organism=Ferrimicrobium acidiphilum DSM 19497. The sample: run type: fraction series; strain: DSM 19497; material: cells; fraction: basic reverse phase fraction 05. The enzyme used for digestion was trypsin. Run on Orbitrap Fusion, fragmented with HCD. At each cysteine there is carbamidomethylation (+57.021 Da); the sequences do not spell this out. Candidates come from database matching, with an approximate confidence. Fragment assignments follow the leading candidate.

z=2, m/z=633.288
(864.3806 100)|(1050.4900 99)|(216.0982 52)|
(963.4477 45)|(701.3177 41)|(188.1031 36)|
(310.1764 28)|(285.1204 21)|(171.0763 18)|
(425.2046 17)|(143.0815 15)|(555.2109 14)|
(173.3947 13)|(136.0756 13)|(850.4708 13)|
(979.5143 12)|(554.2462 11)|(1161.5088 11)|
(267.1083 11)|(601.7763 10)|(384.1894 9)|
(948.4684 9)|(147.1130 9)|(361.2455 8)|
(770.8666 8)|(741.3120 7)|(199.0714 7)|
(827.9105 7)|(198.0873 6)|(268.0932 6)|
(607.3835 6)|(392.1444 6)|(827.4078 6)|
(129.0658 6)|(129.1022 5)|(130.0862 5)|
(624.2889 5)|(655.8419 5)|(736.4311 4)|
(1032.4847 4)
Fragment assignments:
y1 +K: 147.11
y2 +Y: 310.18
y3 +D: 425.20
y4 +E: 554.25
y5 +F: 701.32
y6 +Y: 864.38
y7 +V: 963.45
b2 +NT: 216.10
y1-H2O: 129.10
y1-NH3: 130.09
b2-H2O: 198.09
b2-NH3: 199.07
b3-H2O: 285.12
b4-H2O: 384.19
a2: 188.10
prec-H2O^2+: 624.29
FED internal: 392.14
YFED internal: 555.21
Y immonium: 136.08
Candidate peptides:
1. NTSVYFEDYK [0.99]
Modifications: none
Molecular formula: C58H80N12O20
Monoisotopic mass: 1264.5612 Da
Share of listed intensity explained: 61%
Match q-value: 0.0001
Residues the ladder does not order: N1-T2
Likely also present: TNAENEFVTIK, 2+, precursor 633.32. Ions: y3 361.25, y5 607.38, y7 850.47, y8 979.51